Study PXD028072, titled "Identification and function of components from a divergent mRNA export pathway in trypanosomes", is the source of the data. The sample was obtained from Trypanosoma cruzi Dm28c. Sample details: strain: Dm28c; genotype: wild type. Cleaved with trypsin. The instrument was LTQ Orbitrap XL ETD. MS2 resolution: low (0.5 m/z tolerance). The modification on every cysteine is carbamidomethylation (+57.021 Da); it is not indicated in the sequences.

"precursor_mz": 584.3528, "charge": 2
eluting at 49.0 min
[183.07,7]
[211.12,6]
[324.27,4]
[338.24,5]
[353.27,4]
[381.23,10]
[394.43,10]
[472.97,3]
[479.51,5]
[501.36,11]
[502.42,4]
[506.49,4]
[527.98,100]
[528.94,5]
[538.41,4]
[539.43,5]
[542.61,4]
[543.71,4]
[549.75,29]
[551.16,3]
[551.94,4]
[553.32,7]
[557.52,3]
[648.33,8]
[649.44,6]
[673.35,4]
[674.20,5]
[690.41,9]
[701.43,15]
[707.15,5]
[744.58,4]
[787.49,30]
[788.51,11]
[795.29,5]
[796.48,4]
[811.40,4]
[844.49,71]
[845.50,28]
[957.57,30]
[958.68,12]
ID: LPIGPITTVEK (prob. 0.99)
Mods: none; Formula: C54H94N12O16; Calculated monoisotopic mass: 1166.6911 Da; Precursor mass error: -0.0 ppm; Explained intensity: 69%; Source protein: Putative malate dehydrogenase (TCDM_10378, V5D3E1); Order not shown by the fragments: I6-K11
Explained peaks:
y6: 690.41
y7: 787.49
y7 2+: 394.43
y8: 844.49
y9: 957.57
y9 2+: 479.51
y10 2+: 527.98
b2: 211.12
b3: 324.27
b4: 381.23
y6-NH3: 673.35
a2: 183.07
a4: 353.27
y7 isotope: 788.51
y8 isotope: 845.50
y9 isotope: 958.68